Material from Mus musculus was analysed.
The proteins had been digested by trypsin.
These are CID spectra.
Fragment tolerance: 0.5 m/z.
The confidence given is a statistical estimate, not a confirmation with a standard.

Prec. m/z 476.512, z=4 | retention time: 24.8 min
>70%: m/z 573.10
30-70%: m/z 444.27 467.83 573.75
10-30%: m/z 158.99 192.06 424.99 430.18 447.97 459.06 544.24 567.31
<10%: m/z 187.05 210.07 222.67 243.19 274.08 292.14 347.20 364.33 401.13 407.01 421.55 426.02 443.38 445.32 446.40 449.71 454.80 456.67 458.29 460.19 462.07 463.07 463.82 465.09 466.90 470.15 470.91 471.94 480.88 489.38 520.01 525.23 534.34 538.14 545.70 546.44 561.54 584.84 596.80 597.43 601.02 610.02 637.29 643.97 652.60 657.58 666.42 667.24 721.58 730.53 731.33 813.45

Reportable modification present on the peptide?
Modifications to report: none.

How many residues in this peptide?
Peptide length = 17 residues.

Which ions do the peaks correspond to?
  158.99 a2
  187.05 b2
  222.67 y4++
  274.08 b3
  347.20 y3
  424.99 y7++
  444.27 y4
  445.32 y4 isotope
  463.82 b9++
  489.38 y8++
  544.24 y14+++
  573.10 y15+++
  584.84 b11++
  610.02 y10++
  730.53 b13++
  813.45 b8

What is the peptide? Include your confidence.
DASGPKEKLEIYKPTAR 0.99

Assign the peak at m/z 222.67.
m/z 222.67: y4++, the last 4 residues (PTAR), charge 2+.

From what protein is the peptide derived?
Isthmin-1 (Ism1, A2ATD1), residues 340 to 356.